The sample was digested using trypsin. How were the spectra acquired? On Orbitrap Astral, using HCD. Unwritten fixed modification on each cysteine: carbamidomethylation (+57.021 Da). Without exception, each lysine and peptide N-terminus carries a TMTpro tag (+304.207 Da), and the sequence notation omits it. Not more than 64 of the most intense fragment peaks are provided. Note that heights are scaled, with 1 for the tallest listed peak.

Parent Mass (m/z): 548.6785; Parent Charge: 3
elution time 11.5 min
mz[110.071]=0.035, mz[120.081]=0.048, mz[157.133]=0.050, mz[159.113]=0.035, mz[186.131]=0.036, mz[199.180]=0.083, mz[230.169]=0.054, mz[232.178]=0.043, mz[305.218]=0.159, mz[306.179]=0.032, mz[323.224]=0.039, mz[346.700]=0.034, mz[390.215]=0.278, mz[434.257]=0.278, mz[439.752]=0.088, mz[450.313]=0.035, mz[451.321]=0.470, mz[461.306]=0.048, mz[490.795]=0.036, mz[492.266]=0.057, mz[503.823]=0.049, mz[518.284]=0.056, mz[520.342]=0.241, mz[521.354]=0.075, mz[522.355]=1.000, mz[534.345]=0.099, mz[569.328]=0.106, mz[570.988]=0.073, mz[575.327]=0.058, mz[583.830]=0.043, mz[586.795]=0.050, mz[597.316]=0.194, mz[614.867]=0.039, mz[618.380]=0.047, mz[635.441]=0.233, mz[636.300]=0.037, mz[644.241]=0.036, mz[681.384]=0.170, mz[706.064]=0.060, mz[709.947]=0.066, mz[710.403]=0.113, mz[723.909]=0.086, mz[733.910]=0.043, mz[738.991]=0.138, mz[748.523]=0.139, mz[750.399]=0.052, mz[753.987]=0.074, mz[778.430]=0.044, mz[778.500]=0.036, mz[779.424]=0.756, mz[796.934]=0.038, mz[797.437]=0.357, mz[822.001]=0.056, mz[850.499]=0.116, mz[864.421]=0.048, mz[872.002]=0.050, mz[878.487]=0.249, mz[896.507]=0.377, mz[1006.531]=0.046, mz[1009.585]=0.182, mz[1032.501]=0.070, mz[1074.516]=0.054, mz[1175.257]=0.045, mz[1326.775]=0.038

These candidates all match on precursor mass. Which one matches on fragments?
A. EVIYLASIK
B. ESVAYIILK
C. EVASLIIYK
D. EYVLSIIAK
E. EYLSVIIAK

Option: E; peptide: EYLSVIIAK. The counts of b and y ions that match are 2 for A, 2 for B, 2 for C, 8 for D and 10 for E.

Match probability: 99%
Peak annotations:
434.257 → b1
451.321 → y1
522.355 → y2
569.328 → a2
597.316 → b2
635.441 → y3
710.403 → b3
748.523 → y4
779.424 → b4-H2O
797.437 → b4
878.487 → b5-H2O
896.507 → b5
1009.585 → b6